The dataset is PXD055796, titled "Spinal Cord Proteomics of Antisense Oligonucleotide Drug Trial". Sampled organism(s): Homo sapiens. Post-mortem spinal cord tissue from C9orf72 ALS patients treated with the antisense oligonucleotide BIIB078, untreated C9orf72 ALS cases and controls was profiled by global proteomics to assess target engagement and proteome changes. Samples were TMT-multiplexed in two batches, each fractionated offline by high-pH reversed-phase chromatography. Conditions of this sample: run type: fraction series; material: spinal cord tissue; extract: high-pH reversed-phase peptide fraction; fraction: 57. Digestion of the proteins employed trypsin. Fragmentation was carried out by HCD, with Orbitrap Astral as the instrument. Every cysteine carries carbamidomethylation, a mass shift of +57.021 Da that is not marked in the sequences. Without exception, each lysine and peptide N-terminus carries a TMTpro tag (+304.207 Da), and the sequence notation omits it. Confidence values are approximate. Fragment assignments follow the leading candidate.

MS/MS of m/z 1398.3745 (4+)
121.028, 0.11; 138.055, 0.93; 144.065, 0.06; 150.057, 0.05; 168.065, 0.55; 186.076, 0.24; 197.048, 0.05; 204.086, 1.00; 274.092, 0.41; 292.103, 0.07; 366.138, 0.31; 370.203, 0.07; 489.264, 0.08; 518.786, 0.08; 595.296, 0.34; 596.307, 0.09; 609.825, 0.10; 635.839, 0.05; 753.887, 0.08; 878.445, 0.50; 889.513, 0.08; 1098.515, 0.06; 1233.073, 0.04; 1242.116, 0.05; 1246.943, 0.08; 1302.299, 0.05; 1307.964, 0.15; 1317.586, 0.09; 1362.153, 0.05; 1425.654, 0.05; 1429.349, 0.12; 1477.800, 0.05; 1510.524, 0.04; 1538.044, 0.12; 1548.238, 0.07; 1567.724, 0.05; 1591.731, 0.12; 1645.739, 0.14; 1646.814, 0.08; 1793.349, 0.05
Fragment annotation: nothing assigned
Call: unidentified
Observed mass: 5589.469 Da